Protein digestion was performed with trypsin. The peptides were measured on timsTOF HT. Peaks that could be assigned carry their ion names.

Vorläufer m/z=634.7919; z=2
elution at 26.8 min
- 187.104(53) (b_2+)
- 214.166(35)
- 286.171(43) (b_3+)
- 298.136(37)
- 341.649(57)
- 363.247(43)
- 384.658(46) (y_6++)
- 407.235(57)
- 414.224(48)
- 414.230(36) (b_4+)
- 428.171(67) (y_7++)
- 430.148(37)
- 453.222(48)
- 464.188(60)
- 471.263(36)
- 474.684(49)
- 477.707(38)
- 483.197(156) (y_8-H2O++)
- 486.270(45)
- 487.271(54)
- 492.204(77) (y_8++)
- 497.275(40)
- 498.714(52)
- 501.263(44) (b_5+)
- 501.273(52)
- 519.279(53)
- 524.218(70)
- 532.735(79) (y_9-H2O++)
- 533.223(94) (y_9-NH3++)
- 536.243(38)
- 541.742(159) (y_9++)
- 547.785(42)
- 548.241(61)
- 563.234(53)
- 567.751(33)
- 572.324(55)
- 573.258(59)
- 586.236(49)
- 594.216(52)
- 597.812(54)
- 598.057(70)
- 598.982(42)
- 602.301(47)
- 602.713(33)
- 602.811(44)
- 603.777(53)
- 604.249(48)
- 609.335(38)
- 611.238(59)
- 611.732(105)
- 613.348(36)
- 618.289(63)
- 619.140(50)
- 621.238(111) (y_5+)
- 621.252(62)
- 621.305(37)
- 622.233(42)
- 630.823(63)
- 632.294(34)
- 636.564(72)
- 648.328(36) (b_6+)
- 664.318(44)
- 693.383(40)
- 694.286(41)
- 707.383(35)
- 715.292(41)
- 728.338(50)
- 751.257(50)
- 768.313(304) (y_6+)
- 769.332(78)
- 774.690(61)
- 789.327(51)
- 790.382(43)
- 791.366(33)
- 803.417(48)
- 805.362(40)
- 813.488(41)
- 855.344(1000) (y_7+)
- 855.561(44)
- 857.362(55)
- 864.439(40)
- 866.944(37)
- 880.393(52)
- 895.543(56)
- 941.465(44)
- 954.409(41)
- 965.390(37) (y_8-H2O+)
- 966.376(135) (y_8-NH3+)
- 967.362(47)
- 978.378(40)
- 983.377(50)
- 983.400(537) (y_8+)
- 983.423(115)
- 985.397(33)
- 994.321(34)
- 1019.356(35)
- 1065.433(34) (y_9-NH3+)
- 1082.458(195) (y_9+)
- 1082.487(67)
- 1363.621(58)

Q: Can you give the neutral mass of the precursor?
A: 1267.569 Da, which is the difference m/z − 1.00728 multiplied by 2.

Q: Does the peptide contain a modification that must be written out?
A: Yes, carbamidomethylation on C11.

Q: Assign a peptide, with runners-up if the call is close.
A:
- SVVQSFNRGDC[Carbamidomethyl]	98%

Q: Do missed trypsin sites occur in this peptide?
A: Yes, 1; the enzyme did not cut after R8.